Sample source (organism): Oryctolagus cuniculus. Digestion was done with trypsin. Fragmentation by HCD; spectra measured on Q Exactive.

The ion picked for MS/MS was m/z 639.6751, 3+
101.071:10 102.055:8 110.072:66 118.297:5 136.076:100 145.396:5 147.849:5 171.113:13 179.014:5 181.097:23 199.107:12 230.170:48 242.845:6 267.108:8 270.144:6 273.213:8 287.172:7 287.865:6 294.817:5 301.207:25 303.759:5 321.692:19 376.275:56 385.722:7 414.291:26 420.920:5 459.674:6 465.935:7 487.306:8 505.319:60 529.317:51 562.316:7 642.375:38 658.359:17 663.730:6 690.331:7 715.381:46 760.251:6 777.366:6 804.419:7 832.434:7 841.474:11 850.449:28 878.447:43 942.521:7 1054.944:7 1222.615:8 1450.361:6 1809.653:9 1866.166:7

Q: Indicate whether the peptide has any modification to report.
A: Yes, it is modified: a TMT 6/10/11-plex tag on the N-terminus, deamidation on N3 and a TMT 6/10/11-plex tag on K13.

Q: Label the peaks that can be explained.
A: y1 = 376.275; y2 = 505.319; y3 = 642.375; y3²⁺ = 321.692; y4²⁺ = 385.722; y5 = 841.474; y6 = 942.521; b1 = 301.207; b2 = 414.291; b3 = 529.317; b4 = 658.359; b5 = 715.381; b6 = 878.447; y2-H2O = 487.306; a1 = 273.213; a6 = 850.449; internal-PT-CO = 171.113; internal-PT-H2O = 181.097; internal-PT = 199.107; internal-HE = 267.108; internal-PTA = 270.144; imm. Q = 101.071; imm. E = 102.055; imm. H = 110.072; imm. Y = 136.076; cleaved tag = 230.170

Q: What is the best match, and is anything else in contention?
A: [+229.1629]-ALN[+0.9840]EGYPTAQHEK[+229.1629]
Estimated confidence: 99%
Alternatives: -

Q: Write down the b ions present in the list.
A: b1, b2, b3, b4, b5 and b6.

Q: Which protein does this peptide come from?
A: Very long-chain specific acyl-CoA dehydrogenase, mitochondrial (ACADVL, G1SS41), residues 587 to 599.

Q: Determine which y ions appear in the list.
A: y1, y2, y3, y4, y5 and y6.

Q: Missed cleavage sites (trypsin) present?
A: It has none.